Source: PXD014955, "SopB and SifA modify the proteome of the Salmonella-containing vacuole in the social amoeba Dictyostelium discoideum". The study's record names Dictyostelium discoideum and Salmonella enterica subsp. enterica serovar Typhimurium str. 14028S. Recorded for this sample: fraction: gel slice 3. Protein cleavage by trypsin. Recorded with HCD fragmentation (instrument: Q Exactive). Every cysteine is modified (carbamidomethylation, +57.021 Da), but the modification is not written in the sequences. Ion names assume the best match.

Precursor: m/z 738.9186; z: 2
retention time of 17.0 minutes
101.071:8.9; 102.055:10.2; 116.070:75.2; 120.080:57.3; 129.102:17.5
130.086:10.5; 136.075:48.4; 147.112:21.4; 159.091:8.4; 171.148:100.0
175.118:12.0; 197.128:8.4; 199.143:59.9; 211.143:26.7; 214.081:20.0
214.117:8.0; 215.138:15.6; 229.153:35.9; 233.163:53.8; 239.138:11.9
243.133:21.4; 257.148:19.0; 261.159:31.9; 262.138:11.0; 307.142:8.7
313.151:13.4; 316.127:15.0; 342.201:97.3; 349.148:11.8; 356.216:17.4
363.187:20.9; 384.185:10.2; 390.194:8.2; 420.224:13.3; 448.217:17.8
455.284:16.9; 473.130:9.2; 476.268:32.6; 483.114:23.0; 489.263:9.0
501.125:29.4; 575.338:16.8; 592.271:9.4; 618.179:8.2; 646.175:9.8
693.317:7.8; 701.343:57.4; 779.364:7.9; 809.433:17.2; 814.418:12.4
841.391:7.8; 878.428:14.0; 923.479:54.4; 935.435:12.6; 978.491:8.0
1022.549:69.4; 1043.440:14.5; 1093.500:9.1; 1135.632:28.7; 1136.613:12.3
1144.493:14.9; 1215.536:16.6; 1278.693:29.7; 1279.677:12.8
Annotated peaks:
- y1-H2O, 129.102
- y1-NH3, 130.086
- imm(Y), 136.075
- y1, 147.112
- a2, 171.148
- int LT-H2O, 197.128
- b2, 199.143
- int VN, 214.117
- int LT, 215.138
- int E[Methyl]I-CO, 229.153
- int E[Methyl]I-H2O, 239.138
- int VE[Methyl], 243.133
- int E[Methyl]I, 257.148
- y2, 262.138
- b3, 342.201
- int NAY, 349.148
- int VE[Methyl]I, 356.216
- y3, 363.187
- int VNAY, 448.217
- b4, 455.284
- y4, 476.268
- y5, 575.338
- y7, 809.433
- y8, 923.479
- y9, 1022.549
- y10, 1135.632
- y11, 1278.693
Assignment: VVE[Methyl]IVNAYVLTDK
Confidence in the match: 90%
Modified residues: methylation on E3 | Formula: C68H113N15O21 | Matched intensity: 55% | Cleavages seen: 10 of 12